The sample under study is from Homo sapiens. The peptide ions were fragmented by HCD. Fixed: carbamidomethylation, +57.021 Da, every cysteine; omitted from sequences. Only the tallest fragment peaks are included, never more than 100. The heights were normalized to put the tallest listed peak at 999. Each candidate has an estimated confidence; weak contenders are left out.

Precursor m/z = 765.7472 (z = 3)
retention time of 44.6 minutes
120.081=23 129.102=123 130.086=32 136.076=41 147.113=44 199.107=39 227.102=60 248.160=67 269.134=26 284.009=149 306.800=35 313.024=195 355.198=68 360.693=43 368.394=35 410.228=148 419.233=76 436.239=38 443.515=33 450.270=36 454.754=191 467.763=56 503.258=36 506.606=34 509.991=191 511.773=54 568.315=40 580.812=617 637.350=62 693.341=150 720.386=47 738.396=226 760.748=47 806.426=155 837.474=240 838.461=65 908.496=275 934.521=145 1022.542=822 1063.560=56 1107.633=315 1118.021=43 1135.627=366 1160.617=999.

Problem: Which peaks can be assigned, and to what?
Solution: 147.113 [y1], 248.160 [y2], 436.239 [y4], 693.341 [y6], 806.426 [y7], 934.521 [y8], 467.763 [y8 2+], 1063.560 [y9], 1160.617 [y10], 580.812 [y10 2+], 637.350 [b5], 738.396 [b6], 419.233 [b7 2+], 908.496 [b8], 454.754 [b8 2+], 1022.542 [b9], 511.773 [b9 2+], 1135.627 [b10], 568.315 [b10 2+], 129.102 [y1-H2O], 130.086 [y1-NH3], 720.386 [b6-H2O], 360.693 [b6-H2O 2+], 410.228 [b7-H2O 2+], 503.258 [b9-NH3 2+], 1107.633 [a10], 199.107 [int(PE-CO)], 227.102 [int(PE)], 355.198 [int(PEK)], 120.081 [immonium F], 136.076 [immonium Y]

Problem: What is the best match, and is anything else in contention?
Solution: {"RLYGFTVANIPEKIEQTSTK": "strong"}

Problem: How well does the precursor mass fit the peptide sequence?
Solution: With a calculated m/z of 765.7496, the error comes to -3.2 ppm.